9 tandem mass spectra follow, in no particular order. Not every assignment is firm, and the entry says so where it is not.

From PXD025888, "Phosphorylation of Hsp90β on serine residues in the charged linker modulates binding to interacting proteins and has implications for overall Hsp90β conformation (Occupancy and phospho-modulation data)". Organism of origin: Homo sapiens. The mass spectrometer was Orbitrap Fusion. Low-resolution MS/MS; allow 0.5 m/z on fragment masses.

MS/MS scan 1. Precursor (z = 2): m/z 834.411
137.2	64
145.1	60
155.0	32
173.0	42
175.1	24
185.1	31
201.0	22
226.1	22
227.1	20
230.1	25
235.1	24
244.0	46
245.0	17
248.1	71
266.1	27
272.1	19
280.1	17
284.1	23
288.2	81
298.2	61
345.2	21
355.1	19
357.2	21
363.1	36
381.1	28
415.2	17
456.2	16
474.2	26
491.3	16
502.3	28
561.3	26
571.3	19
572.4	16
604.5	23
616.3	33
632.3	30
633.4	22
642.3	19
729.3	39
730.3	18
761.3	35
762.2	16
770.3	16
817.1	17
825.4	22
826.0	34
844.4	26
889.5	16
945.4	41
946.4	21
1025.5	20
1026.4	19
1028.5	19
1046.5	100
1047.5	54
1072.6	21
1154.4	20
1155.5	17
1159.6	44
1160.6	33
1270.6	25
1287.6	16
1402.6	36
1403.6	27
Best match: EK(+8)DQLTTDLNSMEK(+8)
Reliability: firm, 99%
Competing matches: none close
Formula: C55[13C]12H114N14[15N]4O28S
Peak identities: [(155.0, "y1"), (284.1, "y2"), (415.2, "y3"), (502.3, "y4"), (616.3, "y5"), (729.3, "y6"), (844.4, "y7"), (945.4, "y8"), (1046.5, "y9"), (1159.6, "y10"), (1287.6, "y11"), (1402.6, "y12"), (266.1, "b2"), (381.1, "b3"), (1028.5, "y9-H2O"), (571.3, "y10-H2O²⁺"), (1270.6, "y11-NH3"), (248.1, "b2-H2O"), (363.1, "b3-H2O"), (491.3, "b4-H2O"), (825.4, "p-H2O²⁺"), (730.3, "y6 isotope"), (946.4, "y8 isotope"), (1047.5, "y9 isotope"), (1160.6, "y10 isotope"), (1403.6, "y12 isotope")]

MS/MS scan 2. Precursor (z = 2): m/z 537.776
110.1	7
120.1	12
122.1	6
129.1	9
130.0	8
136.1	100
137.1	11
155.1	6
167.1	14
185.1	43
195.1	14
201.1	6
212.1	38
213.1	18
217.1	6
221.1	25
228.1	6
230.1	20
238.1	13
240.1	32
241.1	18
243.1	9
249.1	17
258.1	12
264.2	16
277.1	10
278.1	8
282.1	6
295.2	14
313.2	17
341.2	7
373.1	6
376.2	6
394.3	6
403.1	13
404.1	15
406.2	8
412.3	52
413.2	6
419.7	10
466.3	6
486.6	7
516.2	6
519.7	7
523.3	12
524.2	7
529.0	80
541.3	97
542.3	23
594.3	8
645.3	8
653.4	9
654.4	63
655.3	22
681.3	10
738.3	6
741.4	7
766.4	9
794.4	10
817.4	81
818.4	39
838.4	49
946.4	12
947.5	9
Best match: QEYLEVQR(+10)
Reliability: firm, 99%
Competing matches: none close
Formula: C40[13C]6H73N9[15N]4O16
Peak identities: [(185.1, "y1"), (313.2, "y2"), (412.3, "y3"), (541.3, "y4"), (654.4, "y5"), (817.4, "y6"), (946.4, "y7"), (258.1, "b2"), (167.1, "y1-H2O"), (295.2, "y2-H2O"), (394.3, "y3-H2O"), (523.3, "y4-H2O"), (240.1, "b2-H2O"), (403.1, "b3-H2O"), (404.1, "b3-NH3"), (516.2, "b4-H2O"), (645.3, "b5-H2O"), (230.1, "a2"), (529.0, "p-H2O²⁺"), (136.1, "Imm-Y"), (413.2, "y3 isotope"), (542.3, "y4 isotope"), (655.3, "y5 isotope"), (818.4, "y6 isotope"), (947.5, "y7 isotope")]

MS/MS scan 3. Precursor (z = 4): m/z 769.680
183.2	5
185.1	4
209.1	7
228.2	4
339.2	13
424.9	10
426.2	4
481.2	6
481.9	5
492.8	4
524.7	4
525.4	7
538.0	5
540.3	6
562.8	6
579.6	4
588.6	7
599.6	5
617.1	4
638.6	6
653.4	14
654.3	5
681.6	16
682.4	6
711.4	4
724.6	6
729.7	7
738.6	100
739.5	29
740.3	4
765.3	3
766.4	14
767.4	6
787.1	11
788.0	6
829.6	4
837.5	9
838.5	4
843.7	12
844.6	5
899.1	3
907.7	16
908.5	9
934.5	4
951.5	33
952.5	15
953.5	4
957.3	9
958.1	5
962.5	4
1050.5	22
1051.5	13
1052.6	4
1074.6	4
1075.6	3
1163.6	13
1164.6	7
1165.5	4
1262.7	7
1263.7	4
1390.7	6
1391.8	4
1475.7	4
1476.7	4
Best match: HAFEIIHLLTGENPLQVLVNAIINSGPR(+10)
Reliability: firm, 99%
Competing matches: none close
Formula: C133[13C]6H225N35[15N]4O39
Peak identities: [(185.1, "y1"), (339.2, "y3"), (426.2, "y4"), (540.3, "y5"), (653.4, "y6"), (766.4, "y7"), (837.5, "y8"), (951.5, "y9"), (1050.5, "y10"), (1163.6, "y11"), (1262.7, "y12"), (1390.7, "y13"), (209.1, "b2"), (711.4, "b6"), (424.9, "b7²⁺"), (481.2, "b8²⁺"), (1074.6, "b9"), (681.6, "b12²⁺"), (1475.7, "b13"), (738.6, "b13²⁺"), (787.1, "b14²⁺"), (843.7, "b15²⁺"), (957.3, "b17²⁺"), (934.5, "y9-NH3"), (907.7, "b16²⁺ or y25³⁺"), (654.3, "y6 isotope"), (767.4, "y7 isotope"), (838.5, "y8 isotope"), (952.5, "y9 isotope"), (1051.5, "y10 isotope"), (1075.6, "b9 isotope"), (1164.6, "y11 isotope"), (1263.7, "y12 isotope"), (1391.8, "y13 isotope"), (1476.7, "b13 isotope")]

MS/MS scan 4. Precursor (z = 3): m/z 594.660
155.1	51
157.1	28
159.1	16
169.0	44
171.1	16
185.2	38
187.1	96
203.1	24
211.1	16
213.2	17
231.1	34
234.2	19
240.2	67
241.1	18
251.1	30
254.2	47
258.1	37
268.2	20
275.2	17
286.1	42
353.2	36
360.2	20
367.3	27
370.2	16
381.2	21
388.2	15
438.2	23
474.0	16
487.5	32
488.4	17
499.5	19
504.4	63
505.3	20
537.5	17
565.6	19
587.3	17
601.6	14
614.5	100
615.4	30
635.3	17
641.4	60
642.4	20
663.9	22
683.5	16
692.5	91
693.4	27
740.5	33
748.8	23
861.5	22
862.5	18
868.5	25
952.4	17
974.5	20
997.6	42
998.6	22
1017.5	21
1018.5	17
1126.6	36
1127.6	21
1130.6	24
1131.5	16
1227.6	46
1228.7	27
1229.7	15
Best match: EGVIGVTEEQVHHIVK(+8)
Reliability: firm, 99%
Competing matches: none close
Formula: C72[13C]6H128N20[15N]2O25
Peak identities: [(155.1, "y1"), (254.2, "y2"), (367.3, "y3"), (504.4, "y4"), (641.4, "y5"), (740.5, "y6"), (868.5, "y7"), (997.6, "y8"), (499.5, "y8²⁺"), (1126.6, "y9"), (1227.6, "y10"), (614.5, "y10²⁺"), (663.9, "y11²⁺"), (692.5, "y12²⁺"), (748.8, "y13²⁺"), (187.1, "b2"), (286.1, "b3"), (683.5, "y12-H2O²⁺"), (169.0, "b2-H2O"), (268.2, "b3-H2O"), (381.2, "b4-H2O"), (438.2, "b5-H2O"), (159.1, "a2"), (258.1, "a3"), (505.3, "y4 isotope"), (642.4, "y5 isotope"), (998.6, "y8 isotope"), (1127.6, "y9 isotope"), (1228.7, "y10 isotope")]

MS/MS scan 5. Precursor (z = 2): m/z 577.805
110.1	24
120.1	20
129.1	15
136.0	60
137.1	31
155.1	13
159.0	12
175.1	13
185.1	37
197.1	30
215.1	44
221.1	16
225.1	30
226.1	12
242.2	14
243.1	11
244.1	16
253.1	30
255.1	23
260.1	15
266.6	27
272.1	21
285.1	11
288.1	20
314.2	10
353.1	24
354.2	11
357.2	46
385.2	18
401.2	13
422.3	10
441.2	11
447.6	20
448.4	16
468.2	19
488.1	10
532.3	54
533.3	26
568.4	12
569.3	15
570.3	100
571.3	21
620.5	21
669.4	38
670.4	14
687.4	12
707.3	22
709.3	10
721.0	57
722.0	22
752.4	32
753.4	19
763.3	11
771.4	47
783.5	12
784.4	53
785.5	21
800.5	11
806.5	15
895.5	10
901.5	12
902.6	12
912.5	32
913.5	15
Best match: ELQDVGQSLR(+10)
Reliability: firm, 99%
Competing matches: none close
Formula: C41[13C]6H81N11[15N]4O18
Peak identities: [(185.1, "y1"), (385.2, "y3"), (570.3, "y5"), (669.4, "y6"), (784.4, "y7"), (912.5, "y8"), (243.1, "b2"), (895.5, "y8-NH3"), (225.1, "b2-H2O"), (353.1, "b3-H2O"), (468.2, "b4-H2O"), (215.1, "a2"), (571.3, "y5 isotope"), (670.4, "y6 isotope"), (785.5, "y7 isotope"), (913.5, "y8 isotope")]

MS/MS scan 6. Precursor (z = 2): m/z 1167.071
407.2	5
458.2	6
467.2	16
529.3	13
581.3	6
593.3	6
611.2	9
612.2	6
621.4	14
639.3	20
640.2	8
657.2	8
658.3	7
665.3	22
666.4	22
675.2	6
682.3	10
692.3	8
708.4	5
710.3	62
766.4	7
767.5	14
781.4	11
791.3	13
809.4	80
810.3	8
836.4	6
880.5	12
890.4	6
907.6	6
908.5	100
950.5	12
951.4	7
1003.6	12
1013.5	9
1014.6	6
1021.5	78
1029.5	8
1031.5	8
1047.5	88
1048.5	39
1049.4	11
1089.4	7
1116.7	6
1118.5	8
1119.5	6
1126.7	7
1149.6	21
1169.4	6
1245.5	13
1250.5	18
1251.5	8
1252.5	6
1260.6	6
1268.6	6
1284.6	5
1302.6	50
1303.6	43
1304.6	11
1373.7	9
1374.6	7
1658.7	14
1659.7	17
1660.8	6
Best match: no confident match

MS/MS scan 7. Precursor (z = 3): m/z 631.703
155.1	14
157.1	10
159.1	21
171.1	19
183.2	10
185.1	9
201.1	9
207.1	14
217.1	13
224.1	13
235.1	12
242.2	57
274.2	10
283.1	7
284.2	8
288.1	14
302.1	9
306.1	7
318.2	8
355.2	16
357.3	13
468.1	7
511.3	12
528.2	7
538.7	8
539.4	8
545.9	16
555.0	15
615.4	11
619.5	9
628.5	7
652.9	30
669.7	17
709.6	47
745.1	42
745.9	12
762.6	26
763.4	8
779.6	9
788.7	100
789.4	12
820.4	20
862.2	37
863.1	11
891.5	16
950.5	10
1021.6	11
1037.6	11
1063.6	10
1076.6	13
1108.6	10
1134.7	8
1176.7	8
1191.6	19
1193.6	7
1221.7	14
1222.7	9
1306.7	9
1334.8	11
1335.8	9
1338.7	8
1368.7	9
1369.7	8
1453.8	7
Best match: GLFSAITR(+10)PTAVNSLISK(+8)
Reliability: firm, 99%
Competing matches: none close
Formula: C72[13C]12H143N17[15N]6O25
Peak identities: [(155.1, "y1"), (242.2, "y2"), (355.2, "y3"), (1037.6, "y10"), (652.9, "y12²⁺"), (709.6, "y13²⁺"), (745.1, "y14²⁺"), (788.7, "y15²⁺"), (862.2, "y16²⁺"), (171.1, "b2"), (318.2, "b3"), (528.2, "b10²⁺"), (1338.7, "b13"), (224.1, "y2-H2O")]

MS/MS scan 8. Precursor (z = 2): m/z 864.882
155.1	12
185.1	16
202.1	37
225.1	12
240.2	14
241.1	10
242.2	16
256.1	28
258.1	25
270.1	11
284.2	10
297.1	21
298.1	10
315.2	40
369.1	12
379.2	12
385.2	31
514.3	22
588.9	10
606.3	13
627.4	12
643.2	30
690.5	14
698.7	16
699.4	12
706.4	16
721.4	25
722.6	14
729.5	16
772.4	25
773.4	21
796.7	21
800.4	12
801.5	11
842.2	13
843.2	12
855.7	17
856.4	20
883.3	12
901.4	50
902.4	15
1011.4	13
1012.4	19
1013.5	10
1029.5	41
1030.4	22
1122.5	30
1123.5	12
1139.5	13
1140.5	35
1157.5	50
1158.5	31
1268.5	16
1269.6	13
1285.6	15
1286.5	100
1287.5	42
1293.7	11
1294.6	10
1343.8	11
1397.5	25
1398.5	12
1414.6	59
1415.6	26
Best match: NSLQEQQEEEEEAR(+10)
Reliability: firm, 99%
Competing matches: none close
Formula: C61[13C]6H107N17[15N]4O32
Peak identities: [(256.1, "y2"), (385.2, "y3"), (514.3, "y4"), (643.2, "y5"), (772.4, "y6"), (901.4, "y7"), (1029.5, "y8"), (1157.5, "y9"), (1286.5, "y10"), (1414.6, "y11"), (202.1, "b2"), (315.2, "b3"), (883.3, "y7-H2O"), (1011.4, "y8-H2O"), (1012.4, "y8-NH3"), (1139.5, "y9-H2O"), (1140.5, "y9-NH3"), (1268.5, "y10-H2O"), (1397.5, "y11-NH3"), (297.1, "b3-H2O"), (185.1, "y1 or b2-NH3"), (902.4, "y7 isotope"), (1013.5, "y8-NH3 isotope"), (1030.4, "y8 isotope"), (1158.5, "y9 isotope"), (1269.6, "y10-H2O isotope"), (1287.5, "y10 isotope"), (1398.5, "y11-NH3 isotope"), (1415.6, "y11 isotope")]

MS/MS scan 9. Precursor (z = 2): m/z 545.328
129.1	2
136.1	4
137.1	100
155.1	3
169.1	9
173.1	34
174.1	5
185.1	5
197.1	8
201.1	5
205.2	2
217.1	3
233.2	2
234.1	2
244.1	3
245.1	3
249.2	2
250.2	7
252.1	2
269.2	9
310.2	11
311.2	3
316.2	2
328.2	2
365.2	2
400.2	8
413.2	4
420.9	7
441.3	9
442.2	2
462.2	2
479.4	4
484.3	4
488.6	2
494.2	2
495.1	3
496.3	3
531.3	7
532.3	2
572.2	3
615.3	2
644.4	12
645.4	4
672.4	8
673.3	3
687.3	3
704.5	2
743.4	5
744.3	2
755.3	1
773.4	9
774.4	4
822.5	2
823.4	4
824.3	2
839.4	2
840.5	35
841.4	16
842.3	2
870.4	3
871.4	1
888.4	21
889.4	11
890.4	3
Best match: IK(+8)PVLMMNK(+8)
Reliability: firm, 99%
Competing matches: none close
Formula: C36[13C]12H88N8[15N]4O11S2
Peak identities: [(155.1, "y1"), (269.2, "y2"), (400.2, "y3"), (531.3, "y4"), (644.4, "y5"), (743.4, "y6"), (840.5, "y7"), (420.9, "y7²⁺"), (250.2, "b2"), (137.1, "y1-H2O"), (252.1, "y2-NH3"), (823.4, "y7-NH3"), (233.2, "b2-NH3"), (672.4, "b6-H2O"), (532.3, "y4 isotope"), (645.4, "y5 isotope"), (744.3, "y6 isotope"), (824.3, "y7-NH3 isotope"), (841.4, "y7 isotope")]